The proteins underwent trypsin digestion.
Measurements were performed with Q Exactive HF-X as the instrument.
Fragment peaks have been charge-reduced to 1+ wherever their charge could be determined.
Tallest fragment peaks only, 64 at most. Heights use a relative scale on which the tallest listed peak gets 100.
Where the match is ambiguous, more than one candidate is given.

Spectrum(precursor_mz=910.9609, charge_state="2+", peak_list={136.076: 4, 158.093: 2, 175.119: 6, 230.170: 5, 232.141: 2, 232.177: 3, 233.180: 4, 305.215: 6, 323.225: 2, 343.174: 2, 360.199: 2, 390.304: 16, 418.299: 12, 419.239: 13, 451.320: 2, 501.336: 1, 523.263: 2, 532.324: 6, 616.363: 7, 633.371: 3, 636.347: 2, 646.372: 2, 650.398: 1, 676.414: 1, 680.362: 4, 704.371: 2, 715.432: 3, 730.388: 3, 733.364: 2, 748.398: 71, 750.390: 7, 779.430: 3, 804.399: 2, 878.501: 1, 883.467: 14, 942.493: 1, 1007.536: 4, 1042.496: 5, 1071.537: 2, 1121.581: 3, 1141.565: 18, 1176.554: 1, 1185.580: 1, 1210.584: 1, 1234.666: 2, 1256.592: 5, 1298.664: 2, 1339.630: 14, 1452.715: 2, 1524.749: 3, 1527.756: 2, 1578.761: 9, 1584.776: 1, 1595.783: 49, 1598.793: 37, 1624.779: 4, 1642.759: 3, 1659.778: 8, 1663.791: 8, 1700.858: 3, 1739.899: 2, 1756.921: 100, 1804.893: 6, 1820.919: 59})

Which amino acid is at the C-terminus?
R, that is, arginine.

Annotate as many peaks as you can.
175.119 (y1 +R), 232.141 (y2 +G), 360.199 (y3 +Q), 523.263 (y4 +Y), 636.347 (y5 +L), 750.390 (y6 +N), 1042.496 (y8 +YE), 1141.565 (y9 +V), 1256.592 (y10 +D), 418.299 (b1 +(tmtpro)-I), 680.362 (b3 +M(ox)D), 779.430 (b4 +V), 942.493 (b5 +Y), 1071.537 (b6 +E), 1185.580 (b7 +N), 1298.664 (b8 +L), 158.093 (y1-NH3), 343.174 (y3-NH3), 733.364 (y6-NH3), 1339.630 (y11-CH4SO), 501.336 (b2-CH4SO), 616.363 (b3-CH4SO), 715.432 (b4-CH4SO), 878.501 (b5-CH4SO), 1007.536 (b6-CH4SO), 1121.581 (b7-CH4SO), 1234.666 (b8-CH4SO), 390.304 (a1), 1820.919 (precursor), 136.076 (imm(Y)), 305.215 (cleaved tag)

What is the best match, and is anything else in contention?
(tmtpro)-IM(ox)DVYENLYQGR
Assignment confidence: very strong, 99%

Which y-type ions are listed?
y1, y2, y3, y4, y5, y6, y8, y9 and y10.

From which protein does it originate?
non-specific serine/threonine protein kinase (MAPKAPK2, A0A9F2WEH1), residues 27 to 38.

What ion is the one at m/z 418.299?
The peak at m/z 418.299 comes from b1, that is, the first residue (I), charge 1+.

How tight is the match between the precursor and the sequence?
Theory gives m/z 910.9622; the error is then -1.5 ppm.